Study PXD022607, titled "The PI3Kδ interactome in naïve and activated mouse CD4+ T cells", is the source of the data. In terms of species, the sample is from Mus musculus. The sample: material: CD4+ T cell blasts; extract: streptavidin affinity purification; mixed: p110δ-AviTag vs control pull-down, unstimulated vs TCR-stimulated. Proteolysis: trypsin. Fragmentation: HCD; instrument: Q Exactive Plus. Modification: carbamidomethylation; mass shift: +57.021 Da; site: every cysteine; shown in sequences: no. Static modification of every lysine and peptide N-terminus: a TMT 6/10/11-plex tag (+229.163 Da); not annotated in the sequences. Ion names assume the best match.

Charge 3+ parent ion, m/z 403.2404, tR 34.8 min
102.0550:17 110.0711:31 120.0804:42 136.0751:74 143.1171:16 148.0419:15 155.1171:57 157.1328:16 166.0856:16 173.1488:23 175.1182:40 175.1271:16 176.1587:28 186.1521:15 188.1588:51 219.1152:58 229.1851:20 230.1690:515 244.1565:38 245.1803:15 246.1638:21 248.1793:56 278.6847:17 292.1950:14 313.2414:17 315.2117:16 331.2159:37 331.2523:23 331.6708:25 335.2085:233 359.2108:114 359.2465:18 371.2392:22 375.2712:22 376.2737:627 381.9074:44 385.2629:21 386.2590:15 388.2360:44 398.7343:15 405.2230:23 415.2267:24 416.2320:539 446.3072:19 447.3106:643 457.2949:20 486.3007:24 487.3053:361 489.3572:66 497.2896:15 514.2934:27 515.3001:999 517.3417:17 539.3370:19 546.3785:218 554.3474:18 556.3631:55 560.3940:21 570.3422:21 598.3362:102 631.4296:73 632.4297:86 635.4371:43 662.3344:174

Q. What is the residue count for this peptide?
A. 7 residues in total.

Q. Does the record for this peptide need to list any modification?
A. Yes, namely oxidation on M4.

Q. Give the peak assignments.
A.
376.2737,y1 +K
447.3106,y2 +A
546.3785,y3 +V
359.2108,b1 +E
416.2320,b2 +G
515.3001,b3 +V
662.3344,b4 +M(+15.99)
359.2465,y1-NH3
497.2896,b3-H2O
598.3362,b4-CH4SO
331.2159,a1
388.2360,a2
487.3053,a3
381.9074,parent-CH4SO+++
102.0550,Imm-E
230.1690,intact tag

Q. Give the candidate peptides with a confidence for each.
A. EGVM(+15.99)VAK, very strong

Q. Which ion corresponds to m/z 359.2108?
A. m/z 359.2108 is assigned as b1, that is, the first residue (E), charge 1+.

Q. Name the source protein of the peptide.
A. Plectin (Plec, Q9QXS1), residues 22 to 28 (shared; other genes: 2).